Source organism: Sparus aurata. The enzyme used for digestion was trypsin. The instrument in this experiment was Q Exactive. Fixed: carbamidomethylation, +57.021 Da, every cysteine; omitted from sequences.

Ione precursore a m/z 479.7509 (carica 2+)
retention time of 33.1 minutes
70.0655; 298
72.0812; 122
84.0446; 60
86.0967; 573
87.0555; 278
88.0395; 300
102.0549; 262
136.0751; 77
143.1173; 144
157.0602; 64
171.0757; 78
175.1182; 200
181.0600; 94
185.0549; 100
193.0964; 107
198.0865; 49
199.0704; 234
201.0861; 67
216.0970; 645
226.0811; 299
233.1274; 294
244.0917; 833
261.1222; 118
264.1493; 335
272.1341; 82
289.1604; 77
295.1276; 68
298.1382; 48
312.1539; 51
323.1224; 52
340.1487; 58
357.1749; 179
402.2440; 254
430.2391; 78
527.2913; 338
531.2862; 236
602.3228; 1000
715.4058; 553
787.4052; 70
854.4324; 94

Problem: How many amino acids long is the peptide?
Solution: The peptide is 8 residues long.

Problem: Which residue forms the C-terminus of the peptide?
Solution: Residue: arginine (R).

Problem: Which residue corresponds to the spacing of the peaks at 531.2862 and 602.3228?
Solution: Between the peaks lies a gap of 71.0366, matching alanine (A), for which the residue mass is 71.0371.

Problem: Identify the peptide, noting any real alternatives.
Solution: NEIAELNR 0.99

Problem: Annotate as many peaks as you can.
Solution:
ion	m/z
y(5)	602.3228
b(2)	244.0917
a(2)	216.0970
L/I immonium	86.0967
y(6)	715.4058
b(2)-H2O	226.0811
a(1)	87.0555
E immonium	102.0549
y(3)	402.2440
y(4)	531.2862
y(1)	175.1182
b(3)	357.1749
y(2)-NH3	272.1341
y(2)	289.1604
internal AE	201.0861
E-H2O immonium	84.0446
b(3)-NH3	340.1487

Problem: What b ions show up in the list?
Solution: b2 and b3.

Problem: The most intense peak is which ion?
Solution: The signal at m/z 602.3228 is annotated y(5): the last 5 residues (AELNR), charge 1+.

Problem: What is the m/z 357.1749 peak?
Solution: m/z 357.1749 is b(3): the first 3 residues (NEI), charge 1+.